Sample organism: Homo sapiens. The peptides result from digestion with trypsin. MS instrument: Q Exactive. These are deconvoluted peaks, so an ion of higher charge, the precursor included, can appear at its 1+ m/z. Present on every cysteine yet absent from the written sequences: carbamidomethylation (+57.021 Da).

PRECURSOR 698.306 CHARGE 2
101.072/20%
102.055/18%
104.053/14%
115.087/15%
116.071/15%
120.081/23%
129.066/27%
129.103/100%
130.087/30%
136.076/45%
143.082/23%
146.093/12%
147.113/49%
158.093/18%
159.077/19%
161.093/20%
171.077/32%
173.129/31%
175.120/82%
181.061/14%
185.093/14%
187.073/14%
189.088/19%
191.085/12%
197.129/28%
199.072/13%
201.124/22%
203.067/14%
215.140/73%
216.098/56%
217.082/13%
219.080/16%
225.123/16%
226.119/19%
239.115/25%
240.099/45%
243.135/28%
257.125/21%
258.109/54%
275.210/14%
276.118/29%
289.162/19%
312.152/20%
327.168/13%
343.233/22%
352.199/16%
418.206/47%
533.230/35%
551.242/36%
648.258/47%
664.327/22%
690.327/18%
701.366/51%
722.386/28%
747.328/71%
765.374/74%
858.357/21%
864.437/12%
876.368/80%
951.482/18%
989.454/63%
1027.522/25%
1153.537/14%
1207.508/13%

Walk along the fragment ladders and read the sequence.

Precursor m/z 698.306 at 2+ works out to 1394.597 Da neutral mass.

y series (read from the C-terminus; start 19.018, water plus a proton):
y1 175.120: +156.102 = R
y? 289.162: +114.042 = tentatively N, or G + G
y? 418.206: +129.044 = E
y? 533.230: +115.024 = D
y? 648.258: +115.028 = D
y? 747.328: +99.070 = V
y? 876.368: +129.040 = E
y? 989.454: +113.086 = L/I
y? 1207.508: +218.054 = possibly A + M(+15.99), or M + S (order not shown)
The last y ion falls 188.10 short of MH+, which corresponds to possibly S + T (order not shown)

b series | from N-terminus | start H+ (1.007):
b2 189.088: +188.081 = possibly G + M, or S + T (order not shown)
b3 276.118: +87.030 = S

The complement of y 989.454 lies 131.04 from b 276.118: M

Sequence with mass gaps: <gap 188.081>SMLEVDDE<gap 114.042>R. L is written for L/I.

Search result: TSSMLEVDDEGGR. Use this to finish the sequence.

Gap 188.081 -> TS (188.080)
Gap 114.042 -> GG (114.043)
Calculated mass 1394.598 Da; observed 1394.597 Da.

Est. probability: 99%
Peak annotations: y1+ (175.120), y3+ (289.162), y4+ (418.206), y5+ (533.230), y6+ (648.258), y7+ (747.328), y8+ (876.368), y9+ (989.454), y11+ (1207.508), b2+ (189.088), b3+ (276.118), y1-NH3+ (158.093), y8-H2O+ (858.357), b2-H2O+ (171.077), b3-H2O+ (258.109), a2+ (161.093), Imm-E (102.055), Imm-M (104.053)